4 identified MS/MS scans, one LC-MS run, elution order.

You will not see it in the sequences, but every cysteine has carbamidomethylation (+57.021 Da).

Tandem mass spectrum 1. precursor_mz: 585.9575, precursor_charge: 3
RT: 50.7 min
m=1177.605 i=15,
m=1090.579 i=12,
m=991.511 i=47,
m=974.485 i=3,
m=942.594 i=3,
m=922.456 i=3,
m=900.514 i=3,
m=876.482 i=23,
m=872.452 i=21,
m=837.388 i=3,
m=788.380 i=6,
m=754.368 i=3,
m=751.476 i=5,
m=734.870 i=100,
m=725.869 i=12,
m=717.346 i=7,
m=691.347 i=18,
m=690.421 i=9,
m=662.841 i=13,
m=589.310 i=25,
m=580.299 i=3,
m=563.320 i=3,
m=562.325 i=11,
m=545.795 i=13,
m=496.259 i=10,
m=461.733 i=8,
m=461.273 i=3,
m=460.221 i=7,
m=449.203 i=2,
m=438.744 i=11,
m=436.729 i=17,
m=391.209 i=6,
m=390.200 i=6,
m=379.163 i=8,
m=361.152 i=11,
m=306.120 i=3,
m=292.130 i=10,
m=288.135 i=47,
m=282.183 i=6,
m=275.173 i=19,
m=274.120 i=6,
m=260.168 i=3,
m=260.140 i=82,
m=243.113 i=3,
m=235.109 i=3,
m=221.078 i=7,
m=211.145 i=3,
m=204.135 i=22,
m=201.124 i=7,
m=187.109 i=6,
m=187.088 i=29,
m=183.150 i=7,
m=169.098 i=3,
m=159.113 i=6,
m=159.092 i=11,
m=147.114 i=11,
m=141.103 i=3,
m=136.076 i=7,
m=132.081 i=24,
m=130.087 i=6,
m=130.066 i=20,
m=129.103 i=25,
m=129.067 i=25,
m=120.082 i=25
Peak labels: 120.082 is imm F, 129.067 is internal-AG, 129.103 is y1-18, 130.087 is y1-17, 147.114 is y1, 159.092 is imm W, 187.109 is y2-17, 204.135 is y2, 235.109 is internal-FS, 260.140 is a2, 274.120 is internal-WS, 275.173 is y3, 288.135 is b2, 292.130 is internal-SGF, 379.163 is internal-SGFS, 438.744 is y9^2, 449.203 is internal-FSVD, 461.273 is y5, 496.259 is y10^2, 545.795 is y11^2, 562.325 is y6, 580.299 is y12-18^2, 589.310 is y12^2, 662.841 is y13^2, 690.421 is y7, 725.869 is y15-18^2, 734.870 is y15^2, 876.482 is y9, 974.485 is y10-17, 991.511 is y10, 1090.579 is y11, 1177.605 is y12
What it could be:
- TWSGFSVDGEKTSVAGK - near certain, 99%
PTMs: none; Formula: C77H118N20O27

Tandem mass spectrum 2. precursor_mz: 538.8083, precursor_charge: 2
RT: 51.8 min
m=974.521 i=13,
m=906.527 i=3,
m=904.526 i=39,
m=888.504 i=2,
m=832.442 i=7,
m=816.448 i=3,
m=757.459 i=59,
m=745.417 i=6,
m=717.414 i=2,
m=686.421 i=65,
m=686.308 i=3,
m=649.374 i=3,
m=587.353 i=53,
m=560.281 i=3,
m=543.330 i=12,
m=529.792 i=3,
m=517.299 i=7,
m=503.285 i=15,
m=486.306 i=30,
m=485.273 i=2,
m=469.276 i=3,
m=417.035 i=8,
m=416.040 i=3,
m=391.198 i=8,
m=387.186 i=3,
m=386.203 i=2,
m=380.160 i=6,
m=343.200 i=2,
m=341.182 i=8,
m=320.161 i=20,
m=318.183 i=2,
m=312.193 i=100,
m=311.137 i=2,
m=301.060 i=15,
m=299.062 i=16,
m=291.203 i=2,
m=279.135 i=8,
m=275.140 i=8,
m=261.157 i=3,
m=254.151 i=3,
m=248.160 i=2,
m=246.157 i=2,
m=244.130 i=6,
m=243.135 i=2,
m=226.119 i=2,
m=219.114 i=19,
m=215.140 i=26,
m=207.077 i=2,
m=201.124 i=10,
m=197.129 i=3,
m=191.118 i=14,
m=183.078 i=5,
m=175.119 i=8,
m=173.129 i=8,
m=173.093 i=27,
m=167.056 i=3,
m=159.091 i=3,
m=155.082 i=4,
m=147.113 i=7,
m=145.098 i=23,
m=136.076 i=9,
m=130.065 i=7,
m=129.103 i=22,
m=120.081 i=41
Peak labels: 120.081 is imm F, 145.098 is a2, 155.082 is b2-18, 173.093 is b2, 173.129 is internal-VT-28, 175.119 is y1, 191.118 is internal-AF-28, 197.129 is internal-TL-18, 201.124 is internal-VT, 215.140 is internal-TL, 219.114 is internal-AF, 312.193 is internal-PTL, 318.183 is internal-FAV, 320.161 is b3, 391.198 is b4, 469.276 is y4-17, 486.306 is y4, 587.353 is y5, 686.421 is y6, 757.459 is y7, 904.526 is y8
What it could be:
- TAFAVTPTLR - near certain, 99%
PTMs: none; Formula: C49H81N13O14

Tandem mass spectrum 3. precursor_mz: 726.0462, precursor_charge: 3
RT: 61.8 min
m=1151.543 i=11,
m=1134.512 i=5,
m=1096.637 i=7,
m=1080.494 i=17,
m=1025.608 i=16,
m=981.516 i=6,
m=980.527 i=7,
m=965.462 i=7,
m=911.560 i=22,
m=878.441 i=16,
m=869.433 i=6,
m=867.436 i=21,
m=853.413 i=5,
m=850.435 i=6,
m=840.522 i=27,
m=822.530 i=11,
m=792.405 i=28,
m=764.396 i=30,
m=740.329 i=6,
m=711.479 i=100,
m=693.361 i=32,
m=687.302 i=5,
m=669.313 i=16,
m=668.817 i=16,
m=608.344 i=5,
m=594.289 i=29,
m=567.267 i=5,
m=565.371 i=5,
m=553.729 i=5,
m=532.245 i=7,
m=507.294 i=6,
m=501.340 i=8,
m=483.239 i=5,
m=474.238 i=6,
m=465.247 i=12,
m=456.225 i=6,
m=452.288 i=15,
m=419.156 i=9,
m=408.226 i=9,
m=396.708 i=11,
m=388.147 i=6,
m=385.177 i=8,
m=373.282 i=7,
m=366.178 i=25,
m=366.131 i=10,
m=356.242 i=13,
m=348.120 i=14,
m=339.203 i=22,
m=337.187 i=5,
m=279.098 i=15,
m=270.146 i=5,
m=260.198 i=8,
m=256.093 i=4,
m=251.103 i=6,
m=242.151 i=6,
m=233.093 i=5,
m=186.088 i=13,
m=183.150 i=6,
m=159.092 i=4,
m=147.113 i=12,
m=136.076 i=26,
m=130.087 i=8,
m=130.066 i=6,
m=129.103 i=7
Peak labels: 129.103 is y1-18, 130.087 is y1-17, 147.113 is y1, 186.088 is internal-AN, 242.151 is internal-IQ, 260.198 is y2, 339.203 is internal-PIQ, 356.242 is y6^2, 366.178 is b3, 373.282 is y3, 388.147 is internal-ANSD, 452.288 is internal-PIQI, 465.247 is b4, 474.238 is b9-18^2, 483.239 is b9^2, 501.340 is y4, 532.245 is b10-17^2, 565.371 is internal-PIQIL, 567.267 is b11-18^2, 594.289 is b5, 668.817 is b13^2, 669.313 is b13^2 13C, 693.361 is b6, 711.479 is y6, 764.396 is b7, 840.522 is y7, 878.441 is b8, 911.560 is y8, 965.462 is b9, 1025.608 is y9, 1080.494 is b10, 1096.637 is y10, 1134.512 is b11-17, 1151.543 is b11
What it could be:
- DLHVEVANSDANAEPIQILK - near certain, 99%
PTMs: none; Formula: C94H154N26O33

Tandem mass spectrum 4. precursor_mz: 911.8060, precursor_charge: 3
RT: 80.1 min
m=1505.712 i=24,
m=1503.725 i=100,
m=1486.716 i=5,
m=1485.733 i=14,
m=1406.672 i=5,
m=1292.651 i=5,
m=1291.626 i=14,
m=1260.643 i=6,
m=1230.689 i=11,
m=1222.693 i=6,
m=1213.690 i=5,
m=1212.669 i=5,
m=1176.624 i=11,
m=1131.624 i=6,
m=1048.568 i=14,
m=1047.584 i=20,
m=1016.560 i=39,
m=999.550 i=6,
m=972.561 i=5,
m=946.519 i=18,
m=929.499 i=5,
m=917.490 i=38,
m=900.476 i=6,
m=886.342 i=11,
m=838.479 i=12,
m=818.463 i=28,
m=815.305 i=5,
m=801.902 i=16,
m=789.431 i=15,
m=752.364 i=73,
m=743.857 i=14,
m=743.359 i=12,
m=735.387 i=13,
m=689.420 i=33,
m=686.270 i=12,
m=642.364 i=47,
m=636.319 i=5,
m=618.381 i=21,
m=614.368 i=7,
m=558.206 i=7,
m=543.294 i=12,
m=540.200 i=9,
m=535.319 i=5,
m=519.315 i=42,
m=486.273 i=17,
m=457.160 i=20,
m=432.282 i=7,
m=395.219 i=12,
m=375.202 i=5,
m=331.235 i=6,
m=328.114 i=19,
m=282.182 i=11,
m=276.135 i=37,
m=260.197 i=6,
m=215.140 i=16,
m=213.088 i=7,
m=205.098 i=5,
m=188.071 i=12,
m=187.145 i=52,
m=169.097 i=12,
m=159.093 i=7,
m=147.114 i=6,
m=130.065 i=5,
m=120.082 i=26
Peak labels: 120.082 is imm F, 147.114 is y1, 169.097 is internal-PA, 187.145 is a2, 205.098 is internal-GF, 213.088 is internal-PD, 215.140 is b2, 260.197 is y2, 276.135 is internal-FQ, 282.182 is internal-IPA, 328.114 is internal-PDD, 331.235 is y3, 375.202 is internal-VFQ, 432.282 is y4, 457.160 is internal-PDDE, 486.273 is internal-PALGF, 519.315 is y5, 535.319 is b6-18, 543.294 is internal-PALGFG, 558.206 is internal-PDDET, 618.381 is y6, 686.270 is internal-PDDETQ, 689.420 is y7, 743.359 is y14-18^2, 743.857 is y14-17^2, 752.364 is y14^2, 801.902 is y15^2, 818.463 is y8, 838.479 is b9-18, 929.499 is y9-17, 946.519 is y9, 1047.584 is y10, 1131.624 is b11, 1176.624 is y11, 1212.669 is b12-18, 1230.689 is b12, 1291.626 is y12, 1406.672 is y13, 1503.725 is y14
What it could be:
- TIPALGFGVFQVPDDETQEAVSTALK - near certain, 99%
PTMs: none; Formula: C123H193N29O41

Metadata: Enzymatic digestion was performed using trypsin. MS/MS on Q Exactive, fragmentation by HCD.